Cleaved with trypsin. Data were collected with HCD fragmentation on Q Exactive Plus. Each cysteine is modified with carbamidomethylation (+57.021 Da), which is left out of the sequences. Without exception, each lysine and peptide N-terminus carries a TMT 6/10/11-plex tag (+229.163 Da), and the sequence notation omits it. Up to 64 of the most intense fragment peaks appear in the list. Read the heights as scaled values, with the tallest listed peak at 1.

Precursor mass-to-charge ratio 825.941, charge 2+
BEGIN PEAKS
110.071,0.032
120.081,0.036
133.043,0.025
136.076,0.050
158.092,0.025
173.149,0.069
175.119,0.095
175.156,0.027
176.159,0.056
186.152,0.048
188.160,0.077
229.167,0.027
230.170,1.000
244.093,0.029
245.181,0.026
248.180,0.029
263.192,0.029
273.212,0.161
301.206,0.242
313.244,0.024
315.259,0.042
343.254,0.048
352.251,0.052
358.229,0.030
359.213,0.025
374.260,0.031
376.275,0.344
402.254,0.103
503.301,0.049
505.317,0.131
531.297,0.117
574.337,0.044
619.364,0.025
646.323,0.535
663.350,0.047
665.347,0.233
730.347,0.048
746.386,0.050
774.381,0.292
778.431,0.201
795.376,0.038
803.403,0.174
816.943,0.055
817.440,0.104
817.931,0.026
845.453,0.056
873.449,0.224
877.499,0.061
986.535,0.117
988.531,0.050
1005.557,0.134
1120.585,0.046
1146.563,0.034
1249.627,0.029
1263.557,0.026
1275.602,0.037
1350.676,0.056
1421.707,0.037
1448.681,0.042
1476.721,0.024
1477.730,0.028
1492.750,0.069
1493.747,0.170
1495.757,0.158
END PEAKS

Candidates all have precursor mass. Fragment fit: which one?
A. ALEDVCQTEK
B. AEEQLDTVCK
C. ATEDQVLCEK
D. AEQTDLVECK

Answer: C
b and y ions matched in the spectrum: 6 for A, 4 for B, 18 for C and 8 for D.

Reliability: 99%
Fragment ions: 133.043 [immonium C(cam)], 230.170 [tag ion], 244.093 [DQ internal], 273.212 [a1], 301.206 [b1], 374.260 [a2], 376.275 [y1], 402.254 [b2], 503.301 [a3], 505.317 [y2], 531.297 [b3], 646.323 [b4], 665.347 [y3], 746.386 [a5], 774.381 [b5], 778.431 [y4], 845.453 [a6], 873.449 [b6], 877.499 [y5], 986.535 [b7], 988.531 [y6-NH3], 1005.557 [y6], 1120.585 [y7], 1146.563 [b8], 1249.627 [y8], 1275.602 [b9], 1350.676 [y9]